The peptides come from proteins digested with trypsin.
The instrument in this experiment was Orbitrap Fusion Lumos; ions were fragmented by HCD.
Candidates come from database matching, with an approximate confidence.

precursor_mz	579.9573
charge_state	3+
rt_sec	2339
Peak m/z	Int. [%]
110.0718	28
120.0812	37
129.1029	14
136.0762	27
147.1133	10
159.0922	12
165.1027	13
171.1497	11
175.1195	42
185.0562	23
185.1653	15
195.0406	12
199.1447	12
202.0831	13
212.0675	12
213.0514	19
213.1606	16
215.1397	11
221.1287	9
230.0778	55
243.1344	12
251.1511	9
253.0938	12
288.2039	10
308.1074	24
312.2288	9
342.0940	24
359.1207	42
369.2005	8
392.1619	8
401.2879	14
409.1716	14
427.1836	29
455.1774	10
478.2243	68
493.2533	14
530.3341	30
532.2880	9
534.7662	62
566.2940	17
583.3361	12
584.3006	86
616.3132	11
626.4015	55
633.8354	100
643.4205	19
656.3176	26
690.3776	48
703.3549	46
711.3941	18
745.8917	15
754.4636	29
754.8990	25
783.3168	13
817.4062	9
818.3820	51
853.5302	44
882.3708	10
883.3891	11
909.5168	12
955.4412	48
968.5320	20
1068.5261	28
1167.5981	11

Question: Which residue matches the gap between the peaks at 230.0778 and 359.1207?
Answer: The spacing comes out at 129.0429. That corresponds to glutamate (E), residue mass 129.0426.

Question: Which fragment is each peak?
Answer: 633.8354 is y10++, 584.3006 is y9++, 478.2243 is y7++, 534.7662 is y8++, 230.0778 is b2+, 818.3820 is y6+, 955.4412 is y7+, 690.3776 is y11++, 703.3549 is y5+, 359.1207 is b3+, 175.1195 is y1+, 1068.5261 is y8+, 110.0718 is Imm-H, 136.0762 is Imm-Y, 754.8990 is y12++, 342.0940 is b3-NH3+, 213.0514 is b2-NH3+, 566.2940 is y4+, 213.1606 is LV internal, 185.1653 is LV-CO internal, 745.8917 is y12-H2O++, 202.0831 is a2+, 212.0675 is b2-H2O+, 243.1344 is EL internal, 253.0938 is HD internal, 199.1447 is VV internal, 1167.5981 is y9+, 215.1397 is EL-CO internal, 171.1497 is VV-CO internal, 455.1774 is b4-NH3+, 251.1511 is LH internal, 312.2288 is LVV internal

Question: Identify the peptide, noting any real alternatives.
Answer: DNELVVLHDHYLDR - 0.99
Likely also present: FC[+57.0215]VQPQLLR/2 at m/z 580.82, with 288.2039 is y2+, 308.1074 is b2+, 401.2879 is y3+, 626.4015 is y5+, 754.4636 is y6+, 853.5302 is y7+